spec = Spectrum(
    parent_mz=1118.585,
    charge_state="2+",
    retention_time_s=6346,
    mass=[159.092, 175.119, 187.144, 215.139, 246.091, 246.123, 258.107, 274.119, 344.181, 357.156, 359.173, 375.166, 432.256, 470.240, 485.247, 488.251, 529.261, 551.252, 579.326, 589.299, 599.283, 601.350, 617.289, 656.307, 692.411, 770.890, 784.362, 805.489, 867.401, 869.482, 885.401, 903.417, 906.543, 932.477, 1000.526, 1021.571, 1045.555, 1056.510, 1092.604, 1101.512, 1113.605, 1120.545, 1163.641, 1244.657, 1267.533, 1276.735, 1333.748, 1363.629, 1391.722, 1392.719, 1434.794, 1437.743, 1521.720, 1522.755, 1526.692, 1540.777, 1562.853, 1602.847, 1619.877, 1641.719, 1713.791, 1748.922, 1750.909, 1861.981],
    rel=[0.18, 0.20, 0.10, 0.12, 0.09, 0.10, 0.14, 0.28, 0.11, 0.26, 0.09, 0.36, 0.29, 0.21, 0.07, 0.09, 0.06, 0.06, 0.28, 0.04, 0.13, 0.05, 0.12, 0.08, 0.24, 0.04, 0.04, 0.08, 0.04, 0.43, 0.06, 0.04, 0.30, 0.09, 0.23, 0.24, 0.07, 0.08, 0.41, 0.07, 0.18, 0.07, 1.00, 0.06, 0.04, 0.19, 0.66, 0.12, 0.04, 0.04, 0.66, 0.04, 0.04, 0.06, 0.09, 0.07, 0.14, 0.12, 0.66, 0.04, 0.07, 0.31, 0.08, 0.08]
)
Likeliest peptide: SWTLEGQTGIAADTLLFGSIR - near certain, 99%
Modified residues: none
Chemical formula: C100H158N26O32
Theoretical neutral mass: 2235.1535 Da
Cleavages seen: 17 of 20
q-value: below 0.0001
From protein: Membrane protein involved in aromatic hydrocarbon degradation (Pden_0590, A1AZK8)
Protein's organism: Paracoccus denitrificans
Residues the ladder does not order: S1-W2, G18-I20
Ion assignments:
y1: 175.119
y4: 432.256
y5: 579.326
y6: 692.411
y7: 805.489
y8: 906.543
y9: 1021.571
y10: 1092.604
y11: 1163.641
y12: 1276.735
y13: 1333.748
y14: 1434.794
y15: 1562.853
y16: 1619.877
y17: 1748.922
y18: 1861.981
b2: 274.119
b3: 375.166
b4: 488.251
b5: 617.289
b8: 903.417
y16-NH3: 1602.847
b3-H2O: 357.156
b4-H2O: 470.240
b5-H2O: 599.283
b6-H2O: 656.307
b7-H2O: 784.362
b8-H2O: 885.401
b10-NH3: 1056.510
a2: 246.123
a5: 589.299
internal TL-CO: 187.144
internal TL: 215.139
internal AAD: 258.107
internal TLE: 344.181
imm. W: 159.092

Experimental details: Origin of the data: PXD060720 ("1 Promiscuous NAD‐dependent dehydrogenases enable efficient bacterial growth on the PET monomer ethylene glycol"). Taxonomy: Paracoccus denitrificans SD1. Conditions of this sample: material: cells. The peptides come from proteins digested with trypsin. Acquisition: HCD on Orbitrap Exploris 480.